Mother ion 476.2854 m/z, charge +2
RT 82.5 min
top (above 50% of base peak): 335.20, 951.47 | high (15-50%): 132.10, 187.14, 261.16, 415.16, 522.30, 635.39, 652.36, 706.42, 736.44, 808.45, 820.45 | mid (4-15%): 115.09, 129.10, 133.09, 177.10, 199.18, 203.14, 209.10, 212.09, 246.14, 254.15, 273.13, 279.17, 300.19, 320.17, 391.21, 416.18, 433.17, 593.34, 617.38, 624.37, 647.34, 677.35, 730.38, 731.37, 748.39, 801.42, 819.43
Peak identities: {"132.10": "y1", "209.10": "b2", "246.14": "y2", "391.21": "b4-H2O", "522.30": "b5", "617.38": "b6-H2O", "635.39": "b6", "706.42": "b7"}
Best hit: AHSILIANI (high, 99%)
Modifications: none; Elemental formula: C43H74N12O12; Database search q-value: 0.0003; Protein match: Kinesin-like protein KIF22 (KIF22, Q14807); Residues: 337-345; Stretches of unproven order: A1-H2, S3-L5

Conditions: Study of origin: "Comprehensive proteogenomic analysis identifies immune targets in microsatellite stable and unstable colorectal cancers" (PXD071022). Material from Homo sapiens was analysed. The sample: material: primary tumor tissue (colon); clinical group: colorectal adenocarcinoma; extract: HLA class I peptides (W6/32 immunoprecipitation). Note that the peptides were measured with no protease digestion. What were the spectra measured on? Orbitrap Ascend.